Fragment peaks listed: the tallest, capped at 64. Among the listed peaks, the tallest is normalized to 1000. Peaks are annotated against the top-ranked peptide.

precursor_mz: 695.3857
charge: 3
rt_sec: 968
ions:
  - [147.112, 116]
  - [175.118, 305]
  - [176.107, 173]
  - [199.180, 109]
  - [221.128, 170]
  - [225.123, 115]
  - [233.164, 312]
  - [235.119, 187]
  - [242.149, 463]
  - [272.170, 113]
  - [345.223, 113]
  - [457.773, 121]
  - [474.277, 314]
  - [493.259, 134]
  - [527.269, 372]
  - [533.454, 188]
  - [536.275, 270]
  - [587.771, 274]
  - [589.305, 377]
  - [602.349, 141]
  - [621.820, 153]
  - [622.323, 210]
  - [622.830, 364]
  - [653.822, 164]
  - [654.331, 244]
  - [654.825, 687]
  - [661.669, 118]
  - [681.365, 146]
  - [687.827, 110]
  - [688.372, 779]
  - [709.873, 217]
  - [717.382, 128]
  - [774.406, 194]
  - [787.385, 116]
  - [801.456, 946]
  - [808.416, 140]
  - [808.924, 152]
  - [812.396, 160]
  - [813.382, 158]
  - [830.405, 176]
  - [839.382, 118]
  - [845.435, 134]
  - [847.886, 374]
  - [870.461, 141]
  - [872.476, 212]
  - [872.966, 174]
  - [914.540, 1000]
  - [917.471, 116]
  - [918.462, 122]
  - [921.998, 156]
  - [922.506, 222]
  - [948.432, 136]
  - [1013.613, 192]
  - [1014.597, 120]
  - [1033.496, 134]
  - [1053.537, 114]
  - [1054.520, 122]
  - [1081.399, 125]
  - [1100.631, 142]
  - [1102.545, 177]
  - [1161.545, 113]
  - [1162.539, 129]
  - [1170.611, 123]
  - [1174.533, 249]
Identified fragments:
y1 +R: 175.118
y4 +KNG: 474.277
y5 +D: 589.305
y6 +V: 688.372
y7 +I: 801.456
y8 +I: 914.540
y8²⁺: 457.773
y9 +V: 1013.613
y10 +S: 1100.631
y15²⁺: 808.416
y16²⁺ +K: 872.476
y17²⁺ +V: 921.998
b2 +IQ: 242.149
b8: 870.461
b10²⁺ +NS: 536.275
b11 +V: 1170.611
b2-NH3: 225.123
b10-H2O: 1053.537
b10-NH3: 1054.520
b10-H2O²⁺: 527.269
y15²⁺ 13C: 808.924
y17²⁺ 13C: 922.506
Candidate: IQVKDSAQNSVIIVDKNGR
Match confidence: 99%
Modifications: none
Chemical formula: C88H154N28O30
Monoisotopic mass: 2083.1386 Da
Error: -1.6 ppm
Bond coverage: 12 of 18
From protein: Transferrin receptor protein 1 (TFRC, P02786)
Observed mass: 2083.135 Da
Order not shown by the fragments: I1-Q2, D5-Q8, K16-G18

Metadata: Sample origin: Homo sapiens. Conditions of this sample: material: extracellular vesicles from monocyte-derived macrophages. Digest: trypsin. The peptide ions were fragmented by HCD.